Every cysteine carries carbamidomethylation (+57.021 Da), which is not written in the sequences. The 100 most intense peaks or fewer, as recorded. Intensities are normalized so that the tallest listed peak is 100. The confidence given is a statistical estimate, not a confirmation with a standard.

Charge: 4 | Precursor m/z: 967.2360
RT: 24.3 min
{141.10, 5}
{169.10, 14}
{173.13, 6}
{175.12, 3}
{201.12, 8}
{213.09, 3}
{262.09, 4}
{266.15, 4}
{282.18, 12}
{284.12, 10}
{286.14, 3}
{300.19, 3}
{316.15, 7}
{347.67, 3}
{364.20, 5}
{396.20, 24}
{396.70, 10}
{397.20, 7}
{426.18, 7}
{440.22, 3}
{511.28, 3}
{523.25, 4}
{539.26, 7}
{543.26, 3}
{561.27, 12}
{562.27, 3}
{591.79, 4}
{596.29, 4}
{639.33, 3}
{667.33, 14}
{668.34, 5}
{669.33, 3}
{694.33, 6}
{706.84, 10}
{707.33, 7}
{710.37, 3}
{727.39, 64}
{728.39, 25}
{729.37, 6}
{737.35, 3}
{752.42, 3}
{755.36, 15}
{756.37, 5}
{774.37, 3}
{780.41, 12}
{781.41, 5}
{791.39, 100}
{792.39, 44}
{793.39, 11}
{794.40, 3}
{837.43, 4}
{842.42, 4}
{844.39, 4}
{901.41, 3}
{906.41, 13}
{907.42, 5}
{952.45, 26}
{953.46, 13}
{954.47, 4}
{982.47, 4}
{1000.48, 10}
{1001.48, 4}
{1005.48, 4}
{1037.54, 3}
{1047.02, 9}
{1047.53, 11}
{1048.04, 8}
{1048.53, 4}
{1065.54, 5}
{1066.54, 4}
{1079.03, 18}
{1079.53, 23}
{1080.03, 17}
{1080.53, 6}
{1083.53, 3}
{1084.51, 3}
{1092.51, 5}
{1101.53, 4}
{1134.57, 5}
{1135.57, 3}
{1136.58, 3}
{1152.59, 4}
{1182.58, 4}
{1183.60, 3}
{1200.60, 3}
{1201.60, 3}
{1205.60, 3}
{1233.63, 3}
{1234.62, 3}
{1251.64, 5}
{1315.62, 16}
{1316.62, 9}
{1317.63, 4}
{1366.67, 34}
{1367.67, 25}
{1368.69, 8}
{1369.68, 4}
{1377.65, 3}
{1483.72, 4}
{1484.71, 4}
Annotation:
PA-CO internal	141.10
PA internal	169.10
a(2)	173.13
y(1)	175.12
b(2)	201.12
DP internal	213.09
NM[Oxidation] internal	262.09
PPA internal	266.15
b(3)-H2O	282.18
PAD internal	284.12
LGD internal	286.14
b(3)	300.19
TVD internal	316.15
y(5)++	347.67
y(6)-CH4SO++	364.20
y(6)++	396.20
y(6)++ M+1	396.70
y(6)++ M+2	397.20
PPAC internal	426.18
PADGV internal	440.22
PPACL internal	539.26
b(5)-H2O	543.26
b(5)	561.27
b(5) M+1	562.27
PPACLG internal	596.29
y(5)	694.33
y(6)-CH4SO	727.39
y(6)-CH4SO M+1	728.39
y(13)-NH3++	737.35
y(6)	791.39
y(6) M+1	792.39
y(6) M+2	793.39
y(6) M+3	794.40
b(8)	844.39
b(9)	901.41
y(7)	906.41
y(7) M+1	907.42
b(10)-H2O	982.47
b(10)	1000.48
b(10) M+1	1001.48
y(8)	1005.48
y(20)-CH4SO++	1047.02
y(20)-CH4SO++ M+1	1047.53
y(20)-CH4SO++ M+2	1048.04
y(20)-CH4SO++ M+3	1048.53
y(20)++	1079.03
y(20)++ M+1	1079.53
y(20)++ M+2	1080.03
y(20)++ M+3	1080.53
b(11)-H2O	1083.53
b(11)-NH3	1084.51
y(9)	1092.51
b(11)	1101.53
b(12)-H2O	1182.58
y(22)-NH3++	1183.60
b(12)	1200.60
b(12) M+1	1201.60
y(10)	1205.60
b(13)	1315.62
b(13) M+1	1316.62
y(12)	1377.65
b(15)	1483.72
b(15) M+1	1484.71
ID: SLVNM[Oxidation]PADGVTVDPALLPPACLGALGDLSVDPPM[Oxidation]QFR (98%)
Mods: oxidation on M5 and oxidation on M34 | Chemical formula: C169H273N43O54S3 | Theoretical neutral mass: 3864.9100 Da | Precursor mass error: +1.3 ppm | Cleavages seen: 19 of 36 | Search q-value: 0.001 | From protein: Lipopolysaccharide-responsive and beige-like anchor protein (Lrba, Q9ESE1) | Observed mass: 3864.915 Da

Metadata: The sample material stems from Mus musculus. Myc-tagged LRBA was overexpressed with the vasopressin V2 receptor in HEK293T cells and treated with the V2R agonist dDAVP or vehicle. LRBA was pulled down, gel-separated and digested with different proteases to map phosphorylation sites. Sample details: strain: HEK293T; extract: trypsin digest. The digestion used trypsin. Instrument used: Orbitrap Fusion Lumos.